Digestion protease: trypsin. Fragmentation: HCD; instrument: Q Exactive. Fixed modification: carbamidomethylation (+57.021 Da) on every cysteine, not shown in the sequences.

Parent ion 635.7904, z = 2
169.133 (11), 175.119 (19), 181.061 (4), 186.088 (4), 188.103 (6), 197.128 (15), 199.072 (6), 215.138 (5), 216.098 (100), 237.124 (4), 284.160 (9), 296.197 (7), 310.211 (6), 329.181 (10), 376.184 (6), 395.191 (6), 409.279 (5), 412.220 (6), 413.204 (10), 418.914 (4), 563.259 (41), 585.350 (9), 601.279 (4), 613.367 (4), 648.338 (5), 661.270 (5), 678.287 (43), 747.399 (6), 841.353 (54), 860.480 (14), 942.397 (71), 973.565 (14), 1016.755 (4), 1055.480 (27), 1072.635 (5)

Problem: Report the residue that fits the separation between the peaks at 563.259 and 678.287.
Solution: They sit 115.028 apart, and that matches asparagine (N) with deamidation (residue mass 115.027).

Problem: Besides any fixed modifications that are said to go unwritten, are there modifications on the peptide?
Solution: Yes, the peptide has deamidation on N6.

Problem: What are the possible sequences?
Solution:
* TNITYN(deam)CLDR: near certain

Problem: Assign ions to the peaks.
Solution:
* 175.119 = y1
* 188.103 = a2
* 197.128 = int. IT-H2O
* 199.072 = b2-NH3
* 215.138 = int. IT
* 216.098 = b2
* 329.181 = b3
* 412.220 = b4-H2O
* 413.204 = b4-NH3
* 563.259 = y4
* 678.287 = y5
* 841.353 = y6
* 942.397 = y7
* 1055.480 = y8

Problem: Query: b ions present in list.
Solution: b2 and b3.

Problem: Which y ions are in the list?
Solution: y1, y4, y5, y6, y7 and y8.